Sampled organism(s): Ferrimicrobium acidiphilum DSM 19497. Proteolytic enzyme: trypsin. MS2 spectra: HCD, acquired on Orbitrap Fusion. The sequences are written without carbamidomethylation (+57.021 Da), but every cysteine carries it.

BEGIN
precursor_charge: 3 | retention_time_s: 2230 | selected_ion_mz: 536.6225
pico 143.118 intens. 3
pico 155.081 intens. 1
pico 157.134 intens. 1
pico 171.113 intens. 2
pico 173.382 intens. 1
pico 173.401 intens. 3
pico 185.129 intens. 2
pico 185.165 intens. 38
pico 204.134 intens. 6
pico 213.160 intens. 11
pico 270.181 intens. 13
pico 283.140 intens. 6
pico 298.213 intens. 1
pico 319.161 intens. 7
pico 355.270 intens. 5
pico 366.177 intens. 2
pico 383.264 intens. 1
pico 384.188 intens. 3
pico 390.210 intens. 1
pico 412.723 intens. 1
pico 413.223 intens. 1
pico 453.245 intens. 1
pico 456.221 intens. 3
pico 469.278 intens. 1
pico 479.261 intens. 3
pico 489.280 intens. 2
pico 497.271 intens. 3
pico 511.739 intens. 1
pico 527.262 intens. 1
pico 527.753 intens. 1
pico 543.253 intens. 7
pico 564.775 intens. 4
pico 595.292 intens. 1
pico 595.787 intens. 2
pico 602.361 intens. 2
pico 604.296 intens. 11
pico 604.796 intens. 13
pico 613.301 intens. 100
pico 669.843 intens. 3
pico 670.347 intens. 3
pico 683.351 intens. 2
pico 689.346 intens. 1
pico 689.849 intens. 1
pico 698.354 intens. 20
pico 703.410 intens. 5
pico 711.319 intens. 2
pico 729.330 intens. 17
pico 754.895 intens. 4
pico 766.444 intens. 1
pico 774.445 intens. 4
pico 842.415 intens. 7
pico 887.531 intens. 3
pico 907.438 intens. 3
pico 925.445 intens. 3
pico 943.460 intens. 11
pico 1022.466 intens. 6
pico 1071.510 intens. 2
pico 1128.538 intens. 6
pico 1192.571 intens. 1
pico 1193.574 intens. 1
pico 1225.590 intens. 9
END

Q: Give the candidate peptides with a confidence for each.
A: VIGLPGQTIWSHN(+0.98)GK
Estimated probability: 99%

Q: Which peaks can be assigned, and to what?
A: 143.118 int. IG-CO, 155.081 int. PG, 171.113 int. IG, 185.165 a2, 204.134 y2, 213.160 b2, 270.181 b3, 283.140 int. PGQ, 319.161 y3, 355.270 a4, 383.264 b4, 384.188 int. PGQT, 456.221 y4, 497.271 int. PGQTI, 527.262 y9-H2O(2+), 527.753 y9-NH3(2+), 543.253 y5, 564.775 y10(2+), 604.296 y11-H2O(2+), 604.796 y11-H2O(2+) M+1, 613.301 y11(2+), 669.843 y12(2+), 670.347 y12(2+) M+1, 683.351 int. PGQTIW, 689.346 y13-H2O(2+), 689.849 y13-H2O(2+) M+1, 698.354 y13(2+), 711.319 y6-H2O, 729.330 y6, 754.895 y14(2+), 766.444 b8, 842.415 y7, 925.445 y8-H2O, 943.460 y8, 1128.538 y10, 1225.590 y11

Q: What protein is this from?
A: Signal peptidase I (sipT, A0A0D8FXK4), residues 103 to 117.

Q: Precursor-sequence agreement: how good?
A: Against the calculated m/z of 536.6229, the error is -0.7 ppm.

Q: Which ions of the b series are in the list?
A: b2, b3, b4 and b8.

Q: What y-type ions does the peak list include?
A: y2, y3, y4, y5, y6, y7, y8, y10, y11, y12, y13 and y14.